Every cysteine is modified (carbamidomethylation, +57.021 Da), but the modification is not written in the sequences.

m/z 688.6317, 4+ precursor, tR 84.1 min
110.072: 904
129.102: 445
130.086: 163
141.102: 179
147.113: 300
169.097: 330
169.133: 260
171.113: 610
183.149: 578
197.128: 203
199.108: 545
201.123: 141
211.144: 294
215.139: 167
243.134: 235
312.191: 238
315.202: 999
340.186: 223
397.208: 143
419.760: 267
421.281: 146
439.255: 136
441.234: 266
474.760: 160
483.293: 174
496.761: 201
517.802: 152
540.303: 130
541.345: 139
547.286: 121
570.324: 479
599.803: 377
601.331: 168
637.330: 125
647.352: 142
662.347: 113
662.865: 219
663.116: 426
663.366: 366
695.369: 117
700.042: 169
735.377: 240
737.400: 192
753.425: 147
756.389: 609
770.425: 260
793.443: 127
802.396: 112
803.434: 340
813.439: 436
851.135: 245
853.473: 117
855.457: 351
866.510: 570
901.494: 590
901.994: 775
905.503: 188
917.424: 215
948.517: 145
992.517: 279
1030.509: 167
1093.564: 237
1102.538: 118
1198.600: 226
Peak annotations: 147.113 -> y1 +K, 662.347 -> y7, 1102.538 -> y11, 663.366 -> y25^4, 215.139 -> b2 +TI, 695.369 -> b6, 905.503 -> b8 +PL, 129.102 -> y1-18, 130.086 -> y1-17, 1198.600 -> y12-17, 599.803 -> y12-17^2, 197.128 -> b2-18, 110.072 -> H immonium
Plausible peptides:
1. TITEHIPLPVQPPIIPNQTGTSNVGK (60%)

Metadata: The biological material was derived from Phaffia rhodozyma. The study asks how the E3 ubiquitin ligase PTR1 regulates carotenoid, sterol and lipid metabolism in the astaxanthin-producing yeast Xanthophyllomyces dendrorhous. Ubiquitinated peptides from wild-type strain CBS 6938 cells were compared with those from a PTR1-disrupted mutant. Experimental condition: strain: CBS 6938; material: cells; time: 12 h culture; extract: K-ε-GG ubiquitin remnant peptide enrichment. The protease here was trypsin. MS2 spectra: HCD, acquired on Q Exactive HF-X.